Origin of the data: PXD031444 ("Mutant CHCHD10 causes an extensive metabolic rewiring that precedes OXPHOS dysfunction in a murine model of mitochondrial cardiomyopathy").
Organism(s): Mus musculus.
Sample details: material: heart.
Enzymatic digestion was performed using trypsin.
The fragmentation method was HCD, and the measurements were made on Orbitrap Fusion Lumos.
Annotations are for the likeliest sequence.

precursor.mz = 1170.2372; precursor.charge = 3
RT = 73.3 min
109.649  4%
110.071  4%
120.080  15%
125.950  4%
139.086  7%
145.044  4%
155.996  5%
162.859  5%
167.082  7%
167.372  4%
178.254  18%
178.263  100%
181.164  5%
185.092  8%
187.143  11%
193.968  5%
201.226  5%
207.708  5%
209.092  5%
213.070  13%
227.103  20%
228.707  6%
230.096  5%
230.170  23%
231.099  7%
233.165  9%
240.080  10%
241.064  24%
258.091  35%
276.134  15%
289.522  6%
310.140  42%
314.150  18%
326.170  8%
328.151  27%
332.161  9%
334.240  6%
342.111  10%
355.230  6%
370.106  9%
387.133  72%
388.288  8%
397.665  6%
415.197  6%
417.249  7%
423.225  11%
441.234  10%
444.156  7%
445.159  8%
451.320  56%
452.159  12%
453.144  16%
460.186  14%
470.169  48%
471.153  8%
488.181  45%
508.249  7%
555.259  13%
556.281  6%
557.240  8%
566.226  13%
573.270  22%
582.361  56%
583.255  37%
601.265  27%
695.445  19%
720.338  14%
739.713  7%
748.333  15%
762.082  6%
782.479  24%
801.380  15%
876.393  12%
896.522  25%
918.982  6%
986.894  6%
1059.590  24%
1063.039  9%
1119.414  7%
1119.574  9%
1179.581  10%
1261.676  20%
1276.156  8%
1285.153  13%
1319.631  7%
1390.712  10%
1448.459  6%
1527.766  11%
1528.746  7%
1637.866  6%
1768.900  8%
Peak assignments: 451.320 y1 +K(tmtpro) | 582.361 y2 +M | 695.445 y3 +I | 782.479 y4 +S | 896.522 y5 +N | 1059.590 y6 +Y | 1261.676 y8 +TT | 1390.712 y9 +E | 258.091 b2 +C(cam)P | 387.133 b3 +E | 488.181 b4 +T | 601.265 b5 +L | 748.333 b6 +F | 876.393 b7 +Q | 240.080 b2-H2O | 470.169 b4-H2O | 583.255 b5-H2O | 230.096 a2 | 460.186 a4 | 573.270 a5 | 720.338 a6 | 167.082 int(PS-H2O) | 185.092 int(PS) | 209.092 int(PE-H2O) | 227.103 int(PE) | 231.099 int(ET) | 276.134 int(FQ) | 310.140 int(PET-H2O) | 314.150 int(PSF-H2O) | 328.151 int(PET) | 332.161 int(PSF) | 441.234 int(PETL) | 110.071 imm(H) | 120.080 imm(F)
Proposed peptide: C(cam)PETLFQPSFIGM(ox)ESAGIHETTYNSIMK(tmtpro)
ID confidence: fair, 75%
Not ruled out: C(cam)PETLFQP(ox)SFIGMESAGIHETTYNSIMK(tmtpro) [speculative, 15%]; C(cam)PETLFQPSFIGMESAGIH(ox)ETTYNSIMK(tmtpro) [speculative, 5%]
Too few site-determining ions to place the modification firmly.